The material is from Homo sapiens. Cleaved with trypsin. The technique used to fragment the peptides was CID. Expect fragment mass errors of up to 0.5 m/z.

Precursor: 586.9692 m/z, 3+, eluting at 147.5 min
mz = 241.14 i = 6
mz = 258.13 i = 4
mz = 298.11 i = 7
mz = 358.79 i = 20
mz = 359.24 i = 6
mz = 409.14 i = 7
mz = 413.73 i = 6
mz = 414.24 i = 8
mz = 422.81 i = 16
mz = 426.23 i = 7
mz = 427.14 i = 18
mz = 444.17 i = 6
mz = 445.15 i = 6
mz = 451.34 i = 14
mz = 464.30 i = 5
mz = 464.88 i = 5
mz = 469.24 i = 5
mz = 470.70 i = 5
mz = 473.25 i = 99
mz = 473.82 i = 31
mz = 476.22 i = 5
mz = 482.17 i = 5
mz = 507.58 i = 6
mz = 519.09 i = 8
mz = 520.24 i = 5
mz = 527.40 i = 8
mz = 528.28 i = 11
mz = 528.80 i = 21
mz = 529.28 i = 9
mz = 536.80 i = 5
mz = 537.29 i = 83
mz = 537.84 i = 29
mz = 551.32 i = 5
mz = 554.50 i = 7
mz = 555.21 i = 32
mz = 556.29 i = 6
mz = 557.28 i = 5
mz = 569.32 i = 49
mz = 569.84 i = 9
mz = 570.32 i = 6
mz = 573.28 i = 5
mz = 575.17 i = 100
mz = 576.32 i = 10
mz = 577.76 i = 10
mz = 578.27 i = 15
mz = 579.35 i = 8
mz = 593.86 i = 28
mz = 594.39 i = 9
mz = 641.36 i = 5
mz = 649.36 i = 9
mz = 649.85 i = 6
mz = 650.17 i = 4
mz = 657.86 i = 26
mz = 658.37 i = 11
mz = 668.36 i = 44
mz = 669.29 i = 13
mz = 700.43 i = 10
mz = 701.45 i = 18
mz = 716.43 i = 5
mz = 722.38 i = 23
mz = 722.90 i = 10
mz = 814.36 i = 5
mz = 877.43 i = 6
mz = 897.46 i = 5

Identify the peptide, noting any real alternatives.
EGEEQLQTQHQK[TMTpro]
Assignment confidence: high, 99%

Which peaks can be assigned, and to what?
  298.11 b3-H2O
  358.79 y6^3 or y3^2
  422.81 y4^2
  427.14 b4-H2O
  445.15 b4
  451.34 y1
  473.25 y5^2
  537.29 y6^2
  555.21 b5-H2O
  573.28 b5
  593.86 y7^2
  657.86 y8^2
  716.43 y3
  722.38 y9^2
  814.36 b7